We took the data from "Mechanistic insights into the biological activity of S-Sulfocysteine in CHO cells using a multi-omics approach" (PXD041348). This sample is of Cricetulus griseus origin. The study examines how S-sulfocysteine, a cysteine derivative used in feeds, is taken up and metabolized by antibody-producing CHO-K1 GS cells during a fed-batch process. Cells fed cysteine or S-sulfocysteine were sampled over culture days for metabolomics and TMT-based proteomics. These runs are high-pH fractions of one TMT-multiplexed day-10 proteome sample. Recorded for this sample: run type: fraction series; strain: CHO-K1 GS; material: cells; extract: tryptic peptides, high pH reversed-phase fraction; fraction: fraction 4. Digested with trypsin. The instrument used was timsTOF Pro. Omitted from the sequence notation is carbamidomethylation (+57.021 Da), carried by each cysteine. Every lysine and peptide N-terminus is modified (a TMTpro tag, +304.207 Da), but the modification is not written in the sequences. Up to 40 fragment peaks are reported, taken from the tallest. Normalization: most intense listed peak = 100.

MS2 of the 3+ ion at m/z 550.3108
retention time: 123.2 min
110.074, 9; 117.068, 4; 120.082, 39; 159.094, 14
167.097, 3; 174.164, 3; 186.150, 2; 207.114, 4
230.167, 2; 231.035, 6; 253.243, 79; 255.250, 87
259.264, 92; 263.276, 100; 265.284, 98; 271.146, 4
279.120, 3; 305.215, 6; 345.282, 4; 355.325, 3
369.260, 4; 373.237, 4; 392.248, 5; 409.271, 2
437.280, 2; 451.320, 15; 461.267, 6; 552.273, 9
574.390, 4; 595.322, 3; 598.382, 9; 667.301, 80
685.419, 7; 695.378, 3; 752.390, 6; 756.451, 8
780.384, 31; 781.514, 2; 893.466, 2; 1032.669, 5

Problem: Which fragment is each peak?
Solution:
| m/z | ion |
|---|---|
| 451.320 | y_1 +K |
| 598.382 | y_2 +F |
| 685.419 | y_3 +S |
| 756.451 | y_4 +A |
| 392.248 | b_1 +S |
| 552.273 | b_2 +C |
| 667.301 | b_3 +D |
| 780.384 | b_4 +L |
| 893.466 | b_5 +L |
| 752.390 | a_4 |
| 120.082 | immonium F |
| 305.215 | intact tag |

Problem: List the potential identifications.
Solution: SCDLLASFK [99%]

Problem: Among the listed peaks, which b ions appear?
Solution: b1, b2, b3, b4 and b5.

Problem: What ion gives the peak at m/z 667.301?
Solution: m/z 667.301: b_3, the first 3 residues (SCD), charge 1+.

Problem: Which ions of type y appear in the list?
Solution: y1, y2, y3 and y4.

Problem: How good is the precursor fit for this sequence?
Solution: The error is -2.8 ppm, given a calculated m/z of 550.3123.